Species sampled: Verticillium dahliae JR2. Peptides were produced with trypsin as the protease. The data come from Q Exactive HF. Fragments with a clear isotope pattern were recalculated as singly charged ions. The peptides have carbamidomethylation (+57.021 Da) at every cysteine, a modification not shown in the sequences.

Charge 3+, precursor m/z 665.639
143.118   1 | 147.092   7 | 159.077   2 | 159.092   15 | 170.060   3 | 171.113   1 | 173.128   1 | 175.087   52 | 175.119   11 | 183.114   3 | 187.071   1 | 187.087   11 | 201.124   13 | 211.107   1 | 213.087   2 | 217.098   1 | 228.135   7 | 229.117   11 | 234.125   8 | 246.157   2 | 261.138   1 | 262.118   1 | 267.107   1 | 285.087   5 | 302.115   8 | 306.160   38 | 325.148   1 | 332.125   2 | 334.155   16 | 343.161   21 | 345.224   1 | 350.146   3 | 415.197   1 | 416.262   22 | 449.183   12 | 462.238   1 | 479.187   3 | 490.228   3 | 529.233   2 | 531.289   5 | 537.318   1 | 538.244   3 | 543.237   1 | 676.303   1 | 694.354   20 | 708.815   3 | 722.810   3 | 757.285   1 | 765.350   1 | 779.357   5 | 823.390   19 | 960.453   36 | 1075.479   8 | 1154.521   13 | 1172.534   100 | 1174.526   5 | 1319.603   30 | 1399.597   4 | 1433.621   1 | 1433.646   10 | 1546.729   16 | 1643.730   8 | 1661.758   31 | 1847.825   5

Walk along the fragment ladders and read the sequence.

For precursor m/z 665.639 and charge 3+: neutral mass 1993.895 Da.

y series, C-terminal end first, starting from the mass of water plus a proton (19.018):
y1 175.119: +156.101 = R
y2 246.157: +71.038 = A
y3 345.224: +99.067 = V
y4 416.262: +71.038 = A
y5 531.289: +115.027 = D
y6 694.354: +163.065 = Y
y8 960.453: +266.099 = possibly E + H (order not shown)
y9 1075.479: +115.026 = D
y11 1319.603: +244.124 = possibly F + P, or L/I + M (order not shown)
y12 1433.646: +114.043 = N
y13 1546.729: +113.083 = L/I
y14 1661.758: +115.029 = D
y15 1847.825: +186.067 = W
Difference between MH+ and the last y ion: 147.08 = F

In the b series, reading runs from the N-terminus and begins at a proton (1.007):
b2 334.155: +333.148 = possibly F + W (order not shown)
b3 449.183: +115.028 = D
b5 676.303: +227.120 = possibly A + R, or L/I + N, or Q + V (order not shown)

So far the sequence reads FWDLN[244.124]D[266.099]YDAVAR, with masses in place of the unread parts. Leu and Ile weigh the same, so both are written L.

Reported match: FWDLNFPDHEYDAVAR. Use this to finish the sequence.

The gap of 244.124 is FP, calculated 244.121.
The gap of 266.099 is HE, calculated 266.102.
The whole peptide comes to 1993.896 Da, against 1993.895 measured.

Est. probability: 0.99
Identified fragments: 143.118 = int AV-CO, 159.077 = int DA-CO, 159.092 = imm. W, 171.113 = int AV, 175.119 = y1+, 187.071 = int DA, 201.124 = int DL-CO, 213.087 = int PD, 228.135 = int LN, 229.117 = int DL, 234.125 = int NF-CO, 246.157 = y2+, 262.118 = int NF, 267.107 = int HE, 302.115 = int WD, 306.160 = a2+, 334.155 = b2+, 343.161 = int DLN, 345.224 = y3+, 350.146 = int PDH, 415.197 = int WDL, 416.262 = y4+, 449.183 = b3+, 479.187 = int PDHE, 490.228 = int DLNF, 531.289 = y5+, 538.244 = y9++, 676.303 = b5+, 694.354 = y6+, 708.815 = y12-NH3++, 765.350 = y13-NH3++, 960.453 = y8+, 1075.479 = y9+, 1319.603 = y11+, 1433.646 = y12+, 1546.729 = y13+, 1661.758 = y14+, 1847.825 = y15+